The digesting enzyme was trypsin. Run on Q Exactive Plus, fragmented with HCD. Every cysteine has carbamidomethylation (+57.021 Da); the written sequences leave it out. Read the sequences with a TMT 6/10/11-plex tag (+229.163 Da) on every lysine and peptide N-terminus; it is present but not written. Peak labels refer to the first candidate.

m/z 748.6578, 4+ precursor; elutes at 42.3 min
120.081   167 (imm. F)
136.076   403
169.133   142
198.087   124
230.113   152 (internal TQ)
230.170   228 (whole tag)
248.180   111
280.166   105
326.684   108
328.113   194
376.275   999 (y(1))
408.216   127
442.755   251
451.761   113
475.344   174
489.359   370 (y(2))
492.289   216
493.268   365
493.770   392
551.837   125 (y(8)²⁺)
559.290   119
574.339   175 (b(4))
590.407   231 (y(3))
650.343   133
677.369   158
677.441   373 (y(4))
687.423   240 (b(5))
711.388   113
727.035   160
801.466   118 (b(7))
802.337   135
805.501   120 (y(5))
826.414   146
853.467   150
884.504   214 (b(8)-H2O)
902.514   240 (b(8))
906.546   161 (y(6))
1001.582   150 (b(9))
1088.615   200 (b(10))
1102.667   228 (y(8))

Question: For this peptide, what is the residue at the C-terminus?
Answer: The residue is lysine (K).

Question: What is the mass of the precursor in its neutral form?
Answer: The m/z less the proton mass (1.00728), all multiplied by 4, is 2990.602 Da.

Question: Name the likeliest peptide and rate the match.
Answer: GSVTIGGTVSPAGGNFEEPVTQSTLK [confident, 99%]

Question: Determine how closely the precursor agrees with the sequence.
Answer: Calc. m/z 748.6564, error +1.8 ppm.

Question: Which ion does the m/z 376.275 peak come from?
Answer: m/z 376.275 is assigned as y(1), that is, the last residue (K), charge 1+.

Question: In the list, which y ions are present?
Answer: y1, y2, y3, y4, y5, y6 and y8.